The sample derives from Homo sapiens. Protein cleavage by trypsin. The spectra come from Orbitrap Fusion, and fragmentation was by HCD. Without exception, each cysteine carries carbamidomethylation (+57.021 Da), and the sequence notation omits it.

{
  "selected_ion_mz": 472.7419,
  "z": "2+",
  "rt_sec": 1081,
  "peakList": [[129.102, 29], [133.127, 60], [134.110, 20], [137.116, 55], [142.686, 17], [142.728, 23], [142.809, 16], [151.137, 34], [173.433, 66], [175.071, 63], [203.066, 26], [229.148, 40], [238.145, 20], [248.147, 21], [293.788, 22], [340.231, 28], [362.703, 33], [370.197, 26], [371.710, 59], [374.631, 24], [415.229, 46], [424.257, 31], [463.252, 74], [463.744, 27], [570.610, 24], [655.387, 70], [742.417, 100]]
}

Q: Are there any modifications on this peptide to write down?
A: Yes, as follows: a SILAC label on K6 and a SILAC label on K9.

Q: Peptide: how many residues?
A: Length: 9 residues.

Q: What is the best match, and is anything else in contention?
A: DSSGGK[Label:2H(4)]EEK[Label:2H(4)]
Estimated probability: 0.99

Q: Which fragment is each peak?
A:
133.13 y1-H2O+
134.11 y1-NH3+
151.14 y1+
175.07 a2+
203.07 b2+
362.70 y7-H2O++
371.71 y7++
415.23 y8++
655.39 y6+
742.42 y7+